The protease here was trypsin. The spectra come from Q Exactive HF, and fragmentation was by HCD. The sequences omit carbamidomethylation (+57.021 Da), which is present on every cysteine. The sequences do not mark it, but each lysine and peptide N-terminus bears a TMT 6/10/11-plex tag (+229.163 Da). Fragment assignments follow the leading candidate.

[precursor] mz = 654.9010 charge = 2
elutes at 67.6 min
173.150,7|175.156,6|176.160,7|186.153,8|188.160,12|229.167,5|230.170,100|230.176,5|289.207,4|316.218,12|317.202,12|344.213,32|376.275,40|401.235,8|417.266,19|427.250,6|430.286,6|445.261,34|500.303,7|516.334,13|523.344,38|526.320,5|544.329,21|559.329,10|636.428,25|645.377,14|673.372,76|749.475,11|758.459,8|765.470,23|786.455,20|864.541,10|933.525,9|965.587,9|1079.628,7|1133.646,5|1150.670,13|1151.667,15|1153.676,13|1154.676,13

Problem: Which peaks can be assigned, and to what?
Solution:
230.170 → tag ion
316.218 → a1
344.213 → b1
376.275 → y1
417.266 → a2
427.250 → b2-H2O
445.261 → b2
516.334 → a3
523.344 → y2
526.320 → b3-H2O
544.329 → b3
636.428 → y3
645.377 → a4
673.372 → b4
758.459 → a5
765.470 → y4
786.455 → b5
864.541 → y5
933.525 → b6
965.587 → y6

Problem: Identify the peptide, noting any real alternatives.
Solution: NTVEIFK, probability 99%